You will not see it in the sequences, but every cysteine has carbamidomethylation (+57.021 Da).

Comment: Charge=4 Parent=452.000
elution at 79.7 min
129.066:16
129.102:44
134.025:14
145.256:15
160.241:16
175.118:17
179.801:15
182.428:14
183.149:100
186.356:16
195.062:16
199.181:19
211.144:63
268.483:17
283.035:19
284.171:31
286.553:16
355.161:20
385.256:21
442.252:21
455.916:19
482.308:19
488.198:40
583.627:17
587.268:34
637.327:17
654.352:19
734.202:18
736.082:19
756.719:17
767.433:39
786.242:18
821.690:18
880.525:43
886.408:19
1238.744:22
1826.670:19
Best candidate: DKEDVQPIILQELHK (probable, 90%)
Mods: none
Molecular formula: C80H133N21O26
Protein: Renalase, FAD-dependent amine oxidase (RNLS, A0A671XG29)
Protein positions: 258-272
Protein's organism: Sparus aurata
Neutral mass: 1803.971 Da
Stretches of unproven order: D1-D4, Q6-I8, Q11-L13, H14-K15
Ions assigned: 284.171 = y2; 654.352 = y5; 767.433 = y6; 880.525 = y7; 488.198 = b4; 587.268 = b5; 129.102 = y1-H2O; 637.327 = y5-NH3; 355.161 = b3-H2O

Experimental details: The sample is from Sparus aurata. Recorded for this sample: material: liver; trial: overcrowding; time: 54 days. Digestion protease: trypsin. Spectra from Q Exactive.